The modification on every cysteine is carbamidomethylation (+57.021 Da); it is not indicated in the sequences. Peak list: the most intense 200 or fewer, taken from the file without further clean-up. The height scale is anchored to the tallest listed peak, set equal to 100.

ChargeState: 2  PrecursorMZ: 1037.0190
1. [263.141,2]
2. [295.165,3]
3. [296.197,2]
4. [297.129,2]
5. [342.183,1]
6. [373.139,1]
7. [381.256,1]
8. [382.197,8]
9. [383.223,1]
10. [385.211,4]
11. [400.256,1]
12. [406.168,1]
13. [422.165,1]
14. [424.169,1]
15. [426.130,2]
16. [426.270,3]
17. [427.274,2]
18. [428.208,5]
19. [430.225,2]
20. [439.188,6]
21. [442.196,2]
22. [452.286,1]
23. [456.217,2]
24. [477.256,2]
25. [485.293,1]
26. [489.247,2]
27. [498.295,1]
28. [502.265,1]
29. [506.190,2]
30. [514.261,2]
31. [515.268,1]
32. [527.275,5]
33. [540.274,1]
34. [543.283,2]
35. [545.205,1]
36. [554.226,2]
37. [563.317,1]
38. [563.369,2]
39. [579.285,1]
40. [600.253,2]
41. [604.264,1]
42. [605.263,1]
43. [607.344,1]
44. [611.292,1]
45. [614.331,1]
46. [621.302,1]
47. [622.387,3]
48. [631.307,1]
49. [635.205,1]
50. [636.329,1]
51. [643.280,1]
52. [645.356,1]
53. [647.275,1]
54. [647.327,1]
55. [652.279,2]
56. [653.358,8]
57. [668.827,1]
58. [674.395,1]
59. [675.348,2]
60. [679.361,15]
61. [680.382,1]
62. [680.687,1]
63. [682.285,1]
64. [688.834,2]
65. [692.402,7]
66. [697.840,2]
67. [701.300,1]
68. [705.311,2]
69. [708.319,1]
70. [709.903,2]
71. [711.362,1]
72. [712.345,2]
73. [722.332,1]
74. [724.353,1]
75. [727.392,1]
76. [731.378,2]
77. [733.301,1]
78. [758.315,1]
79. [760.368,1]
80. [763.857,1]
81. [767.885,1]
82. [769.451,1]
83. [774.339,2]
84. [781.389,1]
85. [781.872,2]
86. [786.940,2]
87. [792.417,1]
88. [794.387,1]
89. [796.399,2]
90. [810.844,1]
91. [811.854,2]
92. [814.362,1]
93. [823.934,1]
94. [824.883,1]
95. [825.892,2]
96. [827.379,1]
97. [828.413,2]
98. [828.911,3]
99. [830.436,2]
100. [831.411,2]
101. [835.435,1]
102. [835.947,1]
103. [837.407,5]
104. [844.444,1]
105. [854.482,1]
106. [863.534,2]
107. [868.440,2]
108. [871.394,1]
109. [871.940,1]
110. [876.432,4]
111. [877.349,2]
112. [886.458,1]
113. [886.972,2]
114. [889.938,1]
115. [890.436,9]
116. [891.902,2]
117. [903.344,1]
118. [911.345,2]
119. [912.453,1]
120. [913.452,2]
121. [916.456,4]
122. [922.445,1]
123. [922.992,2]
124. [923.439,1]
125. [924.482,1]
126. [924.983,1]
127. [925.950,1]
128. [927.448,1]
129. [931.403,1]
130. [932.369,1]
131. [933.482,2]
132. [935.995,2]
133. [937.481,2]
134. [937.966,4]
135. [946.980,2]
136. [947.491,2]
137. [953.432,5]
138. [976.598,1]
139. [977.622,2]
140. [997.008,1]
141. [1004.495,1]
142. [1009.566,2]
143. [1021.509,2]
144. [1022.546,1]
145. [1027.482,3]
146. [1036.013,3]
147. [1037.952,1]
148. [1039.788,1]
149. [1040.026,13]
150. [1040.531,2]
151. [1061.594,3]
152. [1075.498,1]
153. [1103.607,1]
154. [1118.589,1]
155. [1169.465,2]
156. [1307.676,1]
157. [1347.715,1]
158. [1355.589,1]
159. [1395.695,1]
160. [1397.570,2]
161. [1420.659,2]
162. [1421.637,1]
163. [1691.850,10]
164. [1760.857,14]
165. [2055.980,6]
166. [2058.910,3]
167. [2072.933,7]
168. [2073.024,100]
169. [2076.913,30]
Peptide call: ELPRPVCGLEQDPSLSLY, probability 65%
Fragment matches: 295.165 = y2; 382.197 = y3; 631.307 = b11-H2O²⁺; 674.395 = b6-H2O; 679.361 = y6; 688.834 = b12-H2O²⁺; 692.402 = b6; 697.840 = b12²⁺; 794.387 = y7; 837.407 = b15-H2O²⁺; 889.938 = b16²⁺; 922.445 = y8; 937.481 = b17-H2O²⁺; 937.966 = b17-NH3²⁺; 1022.546 = b9; 1691.850 = b15; 1760.857 = b16-H2O; 2073.024 = precursor

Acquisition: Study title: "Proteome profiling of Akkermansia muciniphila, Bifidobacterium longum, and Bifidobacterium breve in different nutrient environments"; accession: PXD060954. Species of origin: Akkermansia muciniphila ATCC BAA-835. Sample details: strain: ATCC BAA-835; treatment: monoculture; medium: BHI base medium; material: cell pellet; time: 24 h. Protein digestion was performed with trypsin. Spectrometer: timsTOF Pro.